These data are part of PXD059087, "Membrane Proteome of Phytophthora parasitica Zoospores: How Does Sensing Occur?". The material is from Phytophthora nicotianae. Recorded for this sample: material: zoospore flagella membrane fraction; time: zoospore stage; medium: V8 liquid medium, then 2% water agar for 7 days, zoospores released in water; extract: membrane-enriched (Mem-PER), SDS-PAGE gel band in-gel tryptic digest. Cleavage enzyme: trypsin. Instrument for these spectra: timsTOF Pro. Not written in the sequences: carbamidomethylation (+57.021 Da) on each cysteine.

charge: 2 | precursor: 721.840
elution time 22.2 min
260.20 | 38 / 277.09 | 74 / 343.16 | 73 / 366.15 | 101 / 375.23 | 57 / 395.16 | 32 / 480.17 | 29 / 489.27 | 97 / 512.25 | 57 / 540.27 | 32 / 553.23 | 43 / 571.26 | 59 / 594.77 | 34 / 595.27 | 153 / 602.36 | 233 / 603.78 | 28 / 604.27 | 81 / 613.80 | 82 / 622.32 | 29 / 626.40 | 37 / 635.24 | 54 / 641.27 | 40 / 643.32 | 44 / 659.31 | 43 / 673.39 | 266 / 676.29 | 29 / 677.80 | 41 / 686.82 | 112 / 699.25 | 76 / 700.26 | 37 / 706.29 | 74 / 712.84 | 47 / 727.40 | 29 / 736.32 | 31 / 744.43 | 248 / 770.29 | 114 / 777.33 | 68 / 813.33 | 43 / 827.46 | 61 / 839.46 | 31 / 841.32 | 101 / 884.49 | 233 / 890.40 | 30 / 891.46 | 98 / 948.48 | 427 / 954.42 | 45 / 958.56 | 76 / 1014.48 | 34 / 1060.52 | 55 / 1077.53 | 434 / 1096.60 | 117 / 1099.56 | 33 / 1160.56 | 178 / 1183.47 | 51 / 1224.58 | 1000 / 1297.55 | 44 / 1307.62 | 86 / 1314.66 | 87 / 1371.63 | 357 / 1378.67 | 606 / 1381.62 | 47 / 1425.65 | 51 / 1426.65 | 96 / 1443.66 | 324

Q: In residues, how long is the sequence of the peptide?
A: Length: 13 residues.

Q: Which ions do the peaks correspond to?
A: y2 (260.20); y3 (375.23); y4 (489.27); y5 (602.36); y6 (673.39); y7 (744.43); y8 (891.46); y9 (948.48); y10 (1077.53); y11 (1224.58); y12 (1371.63); b3 (366.15); b6 (699.25); b7 (770.29); b8 (841.32); b9 (954.42); b11 (1183.47); y7-NH3 (727.40); y8-CH4SO (827.46); y9-CH4SO (884.49); y10-NH3 (1060.52); y11-H2O++ (603.78); y11-NH3++ (604.27); y12-NH3++ (677.80); b7-CH4SO (706.29); b8-CH4SO (777.33); a8 (813.33); p-H2O++ (712.84); internal M(ox)E (277.09)

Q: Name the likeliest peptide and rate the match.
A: AFM(ox)EGM(ox)AALNDIK
Estimated confidence: confident
Runners-up: none

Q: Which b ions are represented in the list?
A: b3, b6, b7, b8, b9 and b11.

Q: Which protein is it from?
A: Major extracellular endoglucanase (AM587_10010984, A0A0W8C5U1), residues 1136 to 1148; number of other genes with the same peptide: 1.

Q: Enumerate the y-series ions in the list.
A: y2, y3, y4, y5, y6, y7, y8, y9, y10, y11 and y12.